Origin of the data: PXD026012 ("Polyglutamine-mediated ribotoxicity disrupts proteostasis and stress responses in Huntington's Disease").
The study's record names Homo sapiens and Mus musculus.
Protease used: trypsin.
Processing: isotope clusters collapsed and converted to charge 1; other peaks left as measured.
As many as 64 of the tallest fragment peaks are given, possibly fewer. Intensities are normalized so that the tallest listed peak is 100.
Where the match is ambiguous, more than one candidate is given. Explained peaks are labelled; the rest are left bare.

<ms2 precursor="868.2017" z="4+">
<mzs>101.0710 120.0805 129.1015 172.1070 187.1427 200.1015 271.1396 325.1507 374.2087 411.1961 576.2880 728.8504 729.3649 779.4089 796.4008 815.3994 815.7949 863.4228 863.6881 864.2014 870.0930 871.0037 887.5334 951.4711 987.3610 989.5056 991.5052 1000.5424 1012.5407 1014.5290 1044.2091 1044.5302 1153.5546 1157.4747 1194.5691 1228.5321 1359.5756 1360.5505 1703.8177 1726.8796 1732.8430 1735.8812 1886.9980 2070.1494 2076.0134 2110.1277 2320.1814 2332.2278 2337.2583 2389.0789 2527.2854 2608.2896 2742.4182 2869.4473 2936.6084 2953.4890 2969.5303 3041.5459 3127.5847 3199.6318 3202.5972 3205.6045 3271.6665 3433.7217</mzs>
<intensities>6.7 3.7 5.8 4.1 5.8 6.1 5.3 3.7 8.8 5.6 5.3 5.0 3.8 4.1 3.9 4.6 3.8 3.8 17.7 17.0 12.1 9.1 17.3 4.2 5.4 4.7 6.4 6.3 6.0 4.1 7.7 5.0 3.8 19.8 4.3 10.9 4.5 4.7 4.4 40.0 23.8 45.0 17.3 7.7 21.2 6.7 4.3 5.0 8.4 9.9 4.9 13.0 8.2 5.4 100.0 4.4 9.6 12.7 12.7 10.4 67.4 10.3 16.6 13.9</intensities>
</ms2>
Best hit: no confident match
Neutral mass: 3468.778 Da